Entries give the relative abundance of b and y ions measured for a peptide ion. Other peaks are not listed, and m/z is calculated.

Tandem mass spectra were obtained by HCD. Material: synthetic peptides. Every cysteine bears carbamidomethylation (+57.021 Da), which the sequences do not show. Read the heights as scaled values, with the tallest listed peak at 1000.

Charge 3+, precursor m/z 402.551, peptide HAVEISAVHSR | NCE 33
399.210 1000 "y3"
437.214 850 "b4"
656.347 700 "y6"
209.103 650 "b2"
498.278 520 "y4"
569.315 460 "y5"
175.119 410 "y1"
200.109 380 "y3++"
262.151 370 "y2"
308.172 340 "b3"
550.298 260 "b5"
898.474 160 "y8"
769.432 150 "y7"
637.330 130 "b6"
249.643 110 "y4++"
499.275 110 "y9++"
328.677 90 "y6++"
708.367 90 "b7"
285.161 50 "y5++"
319.169 40 "b6++"
385.219 30 "y7++"

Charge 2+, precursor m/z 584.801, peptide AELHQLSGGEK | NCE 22
484.762 1000 "y9++"
428.220 480 "y8++"
718.373 360 "y7"
855.432 260 "y8"
590.314 210 "y6"
451.230 200 "b4"
201.087 180 "b2"
477.230 170 "y5"
579.289 170 "b5"
147.113 130 "y1"
1022.490 130 "b10"
692.373 120 "b6"
968.516 110 "y9"
390.198 80 "y4"
549.283 80 "y10++"
314.171 60 "b3"
779.405 50 "b7"
893.448 50 "b9"

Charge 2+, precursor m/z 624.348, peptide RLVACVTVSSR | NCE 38
175.119 1000 "y1"
1091.588 710 "y10"
978.504 650 "y9"
879.435 580 "y8"
800.445 490 "b7"
600.329 440 "b5"
699.397 320 "b6"
400.726 250 "b7++"
808.398 220 "y7"
899.513 210 "b8"
440.298 170 "b4"
549.299 170 "y5"
1073.577 170 "b10"
349.183 150 "y3"
648.367 140 "y6"
986.545 140 "b9"
262.151 120 "y2"
270.192 100 "b2"
369.261 80 "b3"
448.251 80 "y4"
300.668 30 "b5++"
493.776 30 "b9++"

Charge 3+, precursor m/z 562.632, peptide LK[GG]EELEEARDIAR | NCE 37
665.833 1000 "y11++"
786.902 310 "y12++"
601.312 280 "y10++"
351.206 160 "y6++"
359.240 160 "y3"
536.791 160 "y9++"
175.119 120 "y1"
415.728 60 "y7++"
474.267 40 "y4"
480.249 40 "y8++"
243.140 30 "b3++"
246.156 20 "y2"
356.229 20 "b2"
485.272 20 "b3"
614.314 10 "b4"
701.405 10 "y6"

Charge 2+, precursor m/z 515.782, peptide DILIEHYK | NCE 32
802.446 1000 "y6"
689.362 630 "y5"
229.118 520 "b2"
576.278 370 "y4"
447.235 250 "y3"
401.727 220 "y6++"
342.202 150 "b3"
310.176 120 "y2"
147.113 50 "y1"
458.269 30 "y7++"
345.184 20 "y5++"
721.388 10 "b6"

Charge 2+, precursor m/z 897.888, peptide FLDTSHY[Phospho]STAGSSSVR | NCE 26
710.299 1000 "y13++"
767.812 920 "y14++"
1094.451 460 "y10"
616.259 430 "y11++"
851.422 370 "y9"
659.775 350 "y12++"
944.355 290 "b7"
824.354 270 "y15++"
592.305 260 "y6"
701.325 210 "b6"
175.119 200 "y1"
663.342 180 "y7"
1318.542 170 "y12"
1231.510 160 "y11"
261.160 80 "b2"
1203.472 80 "b10"
1260.493 70 "b11"
764.390 60 "y8"
1031.387 60 "b8"
477.234 50 "b4"
564.266 50 "b5"
1534.617 50 "y14"

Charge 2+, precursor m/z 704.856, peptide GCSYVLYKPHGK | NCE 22
842.488 1000 "y7"
729.404 850 "y6"
438.246 590 "y4"
941.557 440 "y8"
566.341 430 "y5"
1191.652 340 "y10"
596.330 310 "y10++"
843.371 300 "b7"
567.223 290 "b5"
1205.577 270 "b10"
680.307 260 "b6"
218.059 200 "b2"
204.134 190 "y2"
552.814 190 "y9++"
305.091 100 "b3"
1104.620 90 "y9"
971.466 70 "b8"
468.155 60 "b4"
603.292 60 "b10++"

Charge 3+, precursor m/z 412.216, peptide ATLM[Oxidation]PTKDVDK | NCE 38
802.430 1000 "y7"
476.235 720 "y4"
262.140 600 "y2"
147.113 570 "y1"
361.208 430 "y3"
705.378 430 "y6"
604.330 410 "y5"
173.092 280 "b2"
401.719 260 "y7++"
475.237 90 "y8++"
353.193 30 "y6++"